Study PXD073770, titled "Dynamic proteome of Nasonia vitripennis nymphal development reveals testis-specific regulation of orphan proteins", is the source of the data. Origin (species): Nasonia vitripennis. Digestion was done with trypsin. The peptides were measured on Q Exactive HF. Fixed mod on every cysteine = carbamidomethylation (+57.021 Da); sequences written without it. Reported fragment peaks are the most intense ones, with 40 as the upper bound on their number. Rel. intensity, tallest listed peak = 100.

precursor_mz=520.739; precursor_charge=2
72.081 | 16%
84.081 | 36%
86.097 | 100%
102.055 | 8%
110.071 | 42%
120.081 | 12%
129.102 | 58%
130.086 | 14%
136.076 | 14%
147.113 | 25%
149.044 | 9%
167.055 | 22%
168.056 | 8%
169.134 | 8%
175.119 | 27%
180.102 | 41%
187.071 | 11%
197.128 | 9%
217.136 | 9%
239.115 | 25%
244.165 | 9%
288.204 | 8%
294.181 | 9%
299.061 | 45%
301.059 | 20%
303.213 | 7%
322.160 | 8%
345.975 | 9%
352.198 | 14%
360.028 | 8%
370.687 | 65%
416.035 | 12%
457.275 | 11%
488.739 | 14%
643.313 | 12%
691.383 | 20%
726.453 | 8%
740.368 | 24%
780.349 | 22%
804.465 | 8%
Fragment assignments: y1 (147.113), y2 (294.181), y6 (780.349), y1-H2O (129.102), y1-NH3 (130.086), b2-CH4SO (197.128), parent-CH4SO(2+) (488.739), immonium K-NH3 (84.081), immonium L/I (86.097), immonium E (102.055), immonium F (120.081)
Top hit: LM[Oxidation]DNEQFK
Reliability: 90%
Could also be: n/a
Elemental formula: C44H69N11O16S | Bonds covered: 3 of 7 | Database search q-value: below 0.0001